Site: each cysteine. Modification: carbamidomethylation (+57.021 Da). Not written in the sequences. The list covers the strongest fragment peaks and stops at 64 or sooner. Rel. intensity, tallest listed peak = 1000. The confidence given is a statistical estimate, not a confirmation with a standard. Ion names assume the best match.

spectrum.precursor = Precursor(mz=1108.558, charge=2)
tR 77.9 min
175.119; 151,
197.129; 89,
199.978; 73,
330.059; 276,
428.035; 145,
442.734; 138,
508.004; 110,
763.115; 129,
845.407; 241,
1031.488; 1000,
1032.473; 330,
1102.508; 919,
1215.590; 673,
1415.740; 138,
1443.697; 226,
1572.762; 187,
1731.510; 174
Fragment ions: y1 +R 175.119, y7 845.407, y10 +AGE 1102.508, y11 +L 1215.590, y13 +DL 1443.697, y14 +E 1572.762
Suggested sequence: TTLGASLEDLLAGELQEGENR
Conf.: 0.90
Theoretical neutral mass: 2215.0968 Da; Bonds covered: 6 of 20; Precursor neutral mass: 2215.101 Da; Order not shown by the fragments: T1-L7, D9-L10, A12-E14, L15-N20

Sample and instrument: enzyme=trypsin.